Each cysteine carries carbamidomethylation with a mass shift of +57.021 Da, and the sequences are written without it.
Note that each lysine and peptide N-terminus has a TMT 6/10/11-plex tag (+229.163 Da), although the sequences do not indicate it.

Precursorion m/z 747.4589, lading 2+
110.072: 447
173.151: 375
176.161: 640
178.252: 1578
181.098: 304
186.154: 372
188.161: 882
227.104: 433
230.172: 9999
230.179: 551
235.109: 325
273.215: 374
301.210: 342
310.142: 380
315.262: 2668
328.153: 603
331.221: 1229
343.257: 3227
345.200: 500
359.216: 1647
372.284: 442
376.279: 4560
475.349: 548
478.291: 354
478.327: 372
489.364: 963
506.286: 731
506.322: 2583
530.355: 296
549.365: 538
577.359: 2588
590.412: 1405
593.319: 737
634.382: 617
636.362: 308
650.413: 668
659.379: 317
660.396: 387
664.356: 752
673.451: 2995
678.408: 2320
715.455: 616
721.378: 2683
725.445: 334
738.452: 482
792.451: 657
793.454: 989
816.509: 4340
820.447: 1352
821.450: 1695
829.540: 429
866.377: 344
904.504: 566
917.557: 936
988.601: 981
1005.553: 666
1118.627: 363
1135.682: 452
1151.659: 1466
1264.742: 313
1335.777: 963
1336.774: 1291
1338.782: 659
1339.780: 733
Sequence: IYATPETIK
Confidence: 0.99
Formula: C64[13C]8H118N12[15N]2O19
Calculated mass: 1492.8907 Da
Mass error: +8.4 ppm
Explained intensity: 58%
Bonds covered: 7 of 8
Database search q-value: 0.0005
Protein match: Beta-lactamase domain protein (Dhaf_2788, B8FX93)
Protein positions: 82-90
Protein's organism: Desulfitobacterium hafniense
Neutral mass: 1492.903 Da
Peak annotations:
110.072: 447 <unknown>
173.151: 375 <unknown>
176.161: 640 <unknown>
178.252: 1578 <unknown>
181.098: 304 <unknown>
186.154: 372 <unknown>
188.161: 882 <unknown>
227.104: 433 <internal-PE>
230.172: 9999 <cleaved tag>
230.179: 551 <unknown>
235.109: 325 <internal-YA>
273.215: 374 <unknown>
301.210: 342 <unknown>
310.142: 380 <internal-TPE-H2O>
315.262: 2668 <a1>
328.153: 603 <internal-TPE>
331.221: 1229 <unknown>
343.257: 3227 <b1>
345.200: 500 <unknown>
359.216: 1647 <unknown>
372.284: 442 <unknown>
376.279: 4560 <y1>
475.349: 548 <unknown>
478.291: 354 <unknown>
478.327: 372 <a2>
489.364: 963 <y2>
506.286: 731 <unknown>
506.322: 2583 <b2>
530.355: 296 <unknown>
549.365: 538 <a3>
577.359: 2588 <b3>
590.412: 1405 <y3>
593.319: 737 <unknown>
634.382: 617 <unknown>
636.362: 308 <unknown>
650.413: 668 <a4>
659.379: 317 <unknown>
660.396: 387 <b4-H2O>
664.356: 752 <unknown>
673.451: 2995 <unknown>
678.408: 2320 <b4>
715.455: 616 <unknown>
721.378: 2683 <unknown>
725.445: 334 <unknown>
738.452: 482 <parent-H2O++>
792.451: 657 <unknown>
793.454: 989 <unknown>
816.509: 4340 <y5>
820.447: 1352 <unknown>
821.450: 1695 <unknown>
829.540: 429 <unknown>
866.377: 344 <unknown>
904.504: 566 <b6>
917.557: 936 <y6>
988.601: 981 <y7>
1005.553: 666 <b7>
1118.627: 363 <unknown>
1135.682: 452 <unknown>
1151.659: 1466 <y8>
1264.742: 313 <unknown>
1335.777: 963 <unknown>
1336.774: 1291 <unknown>
1338.782: 659 <unknown>
1339.780: 733 <unknown>

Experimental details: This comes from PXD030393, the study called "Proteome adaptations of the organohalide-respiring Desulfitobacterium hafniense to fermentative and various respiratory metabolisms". The sample was sourced from Desulfitobacterium hafniense DCB-2. Conditions of this sample: strain: DCB-2; material: cells; extract: OFF-Gel peptide fraction; fraction: 05. Enzyme used for proteolysis: trypsin. Mass spectrometer: Orbitrap Fusion Lumos. Fragmentation method: HCD.